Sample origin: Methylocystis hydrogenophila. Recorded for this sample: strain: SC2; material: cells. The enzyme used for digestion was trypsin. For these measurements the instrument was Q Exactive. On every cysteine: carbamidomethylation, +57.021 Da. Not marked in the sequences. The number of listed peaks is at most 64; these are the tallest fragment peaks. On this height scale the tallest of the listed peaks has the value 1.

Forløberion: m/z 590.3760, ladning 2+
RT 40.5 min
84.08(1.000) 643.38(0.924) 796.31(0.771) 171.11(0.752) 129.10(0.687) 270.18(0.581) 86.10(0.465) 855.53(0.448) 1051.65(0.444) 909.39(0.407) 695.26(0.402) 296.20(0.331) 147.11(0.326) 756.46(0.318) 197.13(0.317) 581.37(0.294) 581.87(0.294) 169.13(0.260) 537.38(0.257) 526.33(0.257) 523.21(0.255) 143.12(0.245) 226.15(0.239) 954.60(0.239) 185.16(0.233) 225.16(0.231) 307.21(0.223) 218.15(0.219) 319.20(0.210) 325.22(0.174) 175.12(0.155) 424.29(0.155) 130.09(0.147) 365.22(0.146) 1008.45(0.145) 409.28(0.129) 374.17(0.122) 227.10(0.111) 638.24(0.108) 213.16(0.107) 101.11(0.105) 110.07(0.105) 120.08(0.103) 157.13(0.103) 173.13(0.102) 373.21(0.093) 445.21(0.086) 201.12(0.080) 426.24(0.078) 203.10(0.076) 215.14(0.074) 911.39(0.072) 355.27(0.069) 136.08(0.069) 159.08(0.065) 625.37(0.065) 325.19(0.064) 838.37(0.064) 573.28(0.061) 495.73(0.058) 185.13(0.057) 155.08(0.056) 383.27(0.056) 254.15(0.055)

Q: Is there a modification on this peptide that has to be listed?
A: No modifications to list.

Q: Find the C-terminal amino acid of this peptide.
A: The residue is lysine (K).

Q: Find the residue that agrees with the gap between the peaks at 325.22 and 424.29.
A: Peak-to-peak difference 99.07; matches valine (V), residue mass 99.07.

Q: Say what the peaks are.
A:
84.08	imm K-NH3
86.10	imm L/I
101.11	a1
129.10	y1-H2O
130.09	y1-NH3
147.11	y1
201.12	y2-NH3
218.15	y2
226.15	b2
296.20	internal-PVV
307.21	b3-H2O
319.20	y3
325.19	internal-PAGV
325.22	b3
409.28	internal-PVVI
424.29	b4
426.24	internal-PAGVT
526.33	y11++
537.38	b5
581.37	p-H2O++
581.87	p-NH3++
625.37	y7-H2O
643.38	y7
756.46	y8
855.53	y9
954.60	y10
1051.65	y11

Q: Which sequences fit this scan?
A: KPVVIPAGVTAK (confidence 0.99)

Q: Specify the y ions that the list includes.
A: y1, y2, y3, y7, y8, y9, y10 and y11.